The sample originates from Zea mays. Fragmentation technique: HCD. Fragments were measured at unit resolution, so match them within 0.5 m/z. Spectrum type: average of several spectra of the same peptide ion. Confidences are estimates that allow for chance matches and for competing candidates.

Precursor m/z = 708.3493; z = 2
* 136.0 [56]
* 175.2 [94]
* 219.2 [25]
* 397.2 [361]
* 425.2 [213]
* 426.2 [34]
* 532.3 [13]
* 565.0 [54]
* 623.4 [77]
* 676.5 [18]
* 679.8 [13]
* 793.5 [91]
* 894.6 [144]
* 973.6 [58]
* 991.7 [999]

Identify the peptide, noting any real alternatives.
GDDHPTVASVYVR 0.99

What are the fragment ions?
- 991.7: y9
- 425.2: b4
- 894.6: y8
- 175.2: y1
- 793.5: y7
- 623.4: y5
- 973.6: y9-H2O
- 136.0: immonium Y
- 565.0: y10^2
- 426.2: b4 iso1
- 676.5: y6-H2O

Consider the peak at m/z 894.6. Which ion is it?
The signal at m/z 894.6 is annotated y8: the last 8 residues (TVASVYVR), charge 1+.